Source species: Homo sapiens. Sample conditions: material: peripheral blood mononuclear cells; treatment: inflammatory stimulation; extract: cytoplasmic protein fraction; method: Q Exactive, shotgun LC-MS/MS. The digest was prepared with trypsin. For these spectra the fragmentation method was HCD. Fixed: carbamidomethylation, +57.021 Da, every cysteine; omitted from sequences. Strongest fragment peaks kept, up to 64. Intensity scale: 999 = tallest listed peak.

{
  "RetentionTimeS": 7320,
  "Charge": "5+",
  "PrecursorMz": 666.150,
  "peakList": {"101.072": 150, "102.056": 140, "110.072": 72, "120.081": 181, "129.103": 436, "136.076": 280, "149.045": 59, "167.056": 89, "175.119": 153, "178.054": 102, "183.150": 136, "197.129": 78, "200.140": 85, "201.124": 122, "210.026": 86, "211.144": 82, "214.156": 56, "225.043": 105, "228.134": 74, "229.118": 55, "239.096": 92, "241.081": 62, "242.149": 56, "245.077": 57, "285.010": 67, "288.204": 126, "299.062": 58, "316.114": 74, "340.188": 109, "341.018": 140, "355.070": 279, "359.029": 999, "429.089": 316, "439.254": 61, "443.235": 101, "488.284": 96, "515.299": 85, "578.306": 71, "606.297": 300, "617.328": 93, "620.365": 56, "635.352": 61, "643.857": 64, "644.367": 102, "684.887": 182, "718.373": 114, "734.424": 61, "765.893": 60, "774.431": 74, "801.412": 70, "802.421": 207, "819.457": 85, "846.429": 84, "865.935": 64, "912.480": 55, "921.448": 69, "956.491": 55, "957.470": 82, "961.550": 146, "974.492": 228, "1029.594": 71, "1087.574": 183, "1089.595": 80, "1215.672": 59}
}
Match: RAASGYPVKVPLEVQ[Deamidated]EADEAKLQQTEAELR
Certainty: 80%
Not ruled out: RAASGYPVKVPLEVQEADEAKLQQTEAELR picked at isotope +1, 15%
Taxon: Homo sapiens
Marked peaks for the leading candidate: 175.119: y_1, 288.204: y_2, 488.284: y_4, 617.328: y_5, 718.373: y_6, 846.429: y_7, 974.492: y_8, 1087.574: y_9, 1215.672: y_10, 643.857: y_11^2, 765.893: y_13^2, 801.412: y_14^2, 865.935: y_15^2, 443.235: b_5, 606.297: b_6, 802.421: b_8, 1029.594: b_10, 515.299: b_10^2, 620.365: b_12^2, 684.887: b_13^2, 734.424: b_14^2, 956.491: b_18^2, 957.470: y_8-NH3, 635.352: y_11-NH3^2, 921.448: y_16-H2O^2, 578.306: a_6, 774.431: a_8, 316.114: int. EAD, 340.188: int. PLE, 439.254: int. VPLE, 101.072: imm. Q, 102.056: imm. E, 136.076: imm. Y